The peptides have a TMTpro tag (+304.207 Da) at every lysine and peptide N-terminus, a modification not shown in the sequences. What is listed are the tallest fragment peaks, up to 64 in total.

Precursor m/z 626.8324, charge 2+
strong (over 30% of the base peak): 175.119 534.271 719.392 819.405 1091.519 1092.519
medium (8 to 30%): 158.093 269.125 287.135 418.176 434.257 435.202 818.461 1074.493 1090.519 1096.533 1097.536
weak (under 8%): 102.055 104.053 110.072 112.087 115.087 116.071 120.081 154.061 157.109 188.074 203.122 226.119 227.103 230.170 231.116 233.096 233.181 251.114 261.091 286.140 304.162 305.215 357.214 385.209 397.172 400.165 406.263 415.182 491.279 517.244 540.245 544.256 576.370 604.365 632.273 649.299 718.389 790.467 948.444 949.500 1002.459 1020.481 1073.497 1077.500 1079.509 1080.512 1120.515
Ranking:
* EGLDVMER (firm, 99%)
Modifications: only the fixed ones
Molecular formula: C46[13C]7H90N12[15N]2O18S
Precursor mass error: +3.9 ppm
Matched intensity: 58%
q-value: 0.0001
From protein: E3 ubiquitin-protein ligase MARCHF5 (Marchf5, Q3KNM2)
Observed mass: 1251.650 Da
Annotation:
| m/z | ion |
|---|---|
| 175.12 | y(1) |
| 304.16 | y(2) |
| 435.20 | y(3) |
| 534.27 | y(4) |
| 649.30 | y(5) |
| 819.41 | y(7) |
| 434.26 | b(1) |
| 491.28 | b(2) |
| 604.37 | b(3) |
| 719.39 | b(4) |
| 818.46 | b(5) |
| 949.50 | b(6) |
| 157.11 | y(1)-18 |
| 158.09 | y(1)-17 |
| 287.14 | y(2)-17 |
| 418.18 | y(3)-17 |
| 517.24 | y(4)-17 |
| 632.27 | y(5)-17 |
| 406.26 | a(1) |
| 576.37 | a(3) |
| 790.47 | a(5) |
| 203.12 | internal VM-28 |
| 231.12 | internal VM |
| 233.10 | internal ME-28 |
| 261.09 | internal ME |
| 286.14 | internal GLD |
| 385.21 | internal GLDV |
| 102.06 | imm(E) |
| 104.05 | imm(M) |
| 112.09 | imm(R-17) |
| 305.22 | intact tag |

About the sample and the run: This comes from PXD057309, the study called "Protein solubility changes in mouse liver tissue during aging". organism=Mus musculus. Experimental condition: run type: fraction series; material: liver; fraction: 15. Proteolysis: trypsin. Tandem mass spectra were obtained on Orbitrap Exploris 480 by means of HCD fragmentation.